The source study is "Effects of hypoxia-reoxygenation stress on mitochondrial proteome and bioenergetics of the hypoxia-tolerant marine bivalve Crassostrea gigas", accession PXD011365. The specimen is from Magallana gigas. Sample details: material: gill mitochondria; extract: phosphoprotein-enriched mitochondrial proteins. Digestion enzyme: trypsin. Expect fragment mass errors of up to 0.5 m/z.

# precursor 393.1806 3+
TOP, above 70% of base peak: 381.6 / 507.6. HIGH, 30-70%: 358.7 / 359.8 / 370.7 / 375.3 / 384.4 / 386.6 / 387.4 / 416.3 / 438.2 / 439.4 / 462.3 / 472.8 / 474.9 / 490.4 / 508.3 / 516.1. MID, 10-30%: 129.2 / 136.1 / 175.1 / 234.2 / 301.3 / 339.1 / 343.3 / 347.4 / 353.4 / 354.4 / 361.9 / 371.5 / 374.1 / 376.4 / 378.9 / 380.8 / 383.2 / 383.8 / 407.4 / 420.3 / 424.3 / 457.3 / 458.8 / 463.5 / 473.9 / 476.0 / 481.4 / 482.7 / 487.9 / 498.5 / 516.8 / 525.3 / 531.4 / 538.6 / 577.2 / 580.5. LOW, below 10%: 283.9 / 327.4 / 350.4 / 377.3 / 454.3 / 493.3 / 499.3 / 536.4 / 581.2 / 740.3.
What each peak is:
y2 +SK 234.2
y3 +L 347.4
y4 +D 462.3
y5 +D 577.2
y6 +Y 740.3
y6++ 370.7
y7++ +H 439.4
b3 +YHH 438.2
b5++ +YD 358.7
b6++ +D 416.3
b7++ +L 472.8
b8++ +S 516.1
b3-H2O 420.3
b4++ or b2 301.3
parent-H2O+++ 387.4
immonium Y 136.1
Top candidate: YHHYDDLSK (0.99)
Modifications: none
Theoretical neutral mass: 1176.5200 Da
Mass error: -0.0 ppm
Intensity explained: 33%
Bond coverage: 7 of 8
Neutral mass: 1176.520 Da